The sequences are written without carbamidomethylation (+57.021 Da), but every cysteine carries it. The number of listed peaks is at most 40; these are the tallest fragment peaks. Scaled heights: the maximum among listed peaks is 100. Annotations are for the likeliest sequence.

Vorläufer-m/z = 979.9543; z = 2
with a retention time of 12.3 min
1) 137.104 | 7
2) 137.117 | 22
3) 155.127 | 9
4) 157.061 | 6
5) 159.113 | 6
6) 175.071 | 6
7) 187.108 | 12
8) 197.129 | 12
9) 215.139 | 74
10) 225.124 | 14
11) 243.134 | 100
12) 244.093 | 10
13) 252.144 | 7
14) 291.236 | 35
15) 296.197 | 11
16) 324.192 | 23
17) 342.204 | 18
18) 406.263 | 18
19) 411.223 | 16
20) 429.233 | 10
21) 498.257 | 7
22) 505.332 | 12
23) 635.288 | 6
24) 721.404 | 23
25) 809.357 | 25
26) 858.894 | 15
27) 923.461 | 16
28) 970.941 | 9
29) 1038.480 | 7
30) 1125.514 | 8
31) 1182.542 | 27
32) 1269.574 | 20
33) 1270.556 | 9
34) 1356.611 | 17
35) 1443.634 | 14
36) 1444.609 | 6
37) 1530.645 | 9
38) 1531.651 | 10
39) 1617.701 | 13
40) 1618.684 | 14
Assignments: 137.12 is y1-H2O; 155.13 is y1; 157.06 is internal SS-H2O; 159.11 is internal VS-CO; 175.07 is internal SS; 187.11 is internal VS; 215.14 is a2; 225.12 is b2-H2O; 243.13 is b2; 252.14 is internal DK[Label:13C(6)15N(2)]; 291.24 is y2; 324.19 is b3-H2O; 342.20 is b3; 406.26 is y3; 411.22 is b4-H2O; 429.23 is b4; 498.26 is b5-H2O; 505.33 is y4; 635.29 is y12 2+; 721.40 is y6; 809.36 is y16 2+; 858.89 is y17 2+; 923.46 is y8; 970.94 is p-H2O 2+; 1038.48 is y9; 1125.51 is y10; 1182.54 is y11; 1269.57 is y12; 1356.61 is y13; 1443.63 is y14; 1530.65 is y15; 1531.65 is y15 iso1; 1617.70 is y16
Likeliest peptide: ELVSSSSSGSDSDSEVDK[Label:13C(6)15N(2)]K[Label:13C(6)15N(2)]
Probability correct: 0.99
Modifications: a heavy SILAC label on K18 and a heavy SILAC label on K19
Formula: C64[13C]12H127N17[15N]4O38
Calculated mass: 1957.8935 Da
Mass error: +0.3 ppm
Cleavages seen: 15 of 18
Observed mass: 1957.894 Da
Stretches of unproven order: E1-L2, S12-D13, S14-E15

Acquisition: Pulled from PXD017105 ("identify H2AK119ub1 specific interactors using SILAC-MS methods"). The sample derives from Homo sapiens. Conditions of this sample: strain: HEK293T; material: nuclear extract pull-down; extract: mononucleosome pull-down, in-gel digest; bait: H2AK119ub1 mononucleosome and unmodified H2A mononucleosome mixed. The proteins were cleaved with trypsin. Run on Q Exactive, fragmented with HCD.